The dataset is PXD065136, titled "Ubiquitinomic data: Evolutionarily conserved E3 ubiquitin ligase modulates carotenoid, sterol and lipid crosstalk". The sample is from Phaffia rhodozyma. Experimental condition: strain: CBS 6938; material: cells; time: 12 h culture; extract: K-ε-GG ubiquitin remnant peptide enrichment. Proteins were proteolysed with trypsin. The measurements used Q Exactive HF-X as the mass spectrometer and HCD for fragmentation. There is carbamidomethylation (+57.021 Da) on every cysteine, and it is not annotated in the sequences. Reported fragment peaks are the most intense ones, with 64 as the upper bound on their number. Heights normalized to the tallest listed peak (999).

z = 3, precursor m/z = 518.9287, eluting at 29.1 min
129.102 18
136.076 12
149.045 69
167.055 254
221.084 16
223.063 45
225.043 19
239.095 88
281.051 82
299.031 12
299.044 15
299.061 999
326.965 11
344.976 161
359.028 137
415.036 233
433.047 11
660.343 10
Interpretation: GGEAK[+114.0429]QVHEMLNK, tentative / GGEAKQVHEMLNK[+114.0429], doubtful
Positional isomers that this scan does not fully resolve.
Neutral mass: 1553.764 Da
Assigned peaks (first sequence): 129.102 = y1-H2O